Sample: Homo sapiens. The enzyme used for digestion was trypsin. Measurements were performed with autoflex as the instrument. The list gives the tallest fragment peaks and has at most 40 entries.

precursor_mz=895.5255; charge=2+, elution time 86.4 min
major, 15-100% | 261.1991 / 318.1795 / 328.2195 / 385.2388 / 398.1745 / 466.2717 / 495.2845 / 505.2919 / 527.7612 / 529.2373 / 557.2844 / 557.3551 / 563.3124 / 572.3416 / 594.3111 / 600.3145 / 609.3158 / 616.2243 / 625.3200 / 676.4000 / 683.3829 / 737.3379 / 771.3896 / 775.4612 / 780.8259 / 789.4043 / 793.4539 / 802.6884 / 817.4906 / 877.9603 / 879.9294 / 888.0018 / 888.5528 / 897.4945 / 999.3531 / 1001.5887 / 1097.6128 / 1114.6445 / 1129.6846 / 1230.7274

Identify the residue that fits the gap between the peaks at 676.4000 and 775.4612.
Difference 99.0612, in line with valine (V) (residue mass 99.0684).

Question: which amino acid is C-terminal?
K (lysine).

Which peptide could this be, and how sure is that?
IGEIFTQILVLPYVGK 99%

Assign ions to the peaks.
466.2717 is y4, 563.3124 is y5, 676.4000 is y6, 771.3896 is b7-H2O, 775.4612 is y7, 789.4043 is b7, 888.5528 is y8, 1097.6128 is b10-NH3, 1114.6445 is b10, 1129.6846 is y10, 1230.7274 is y11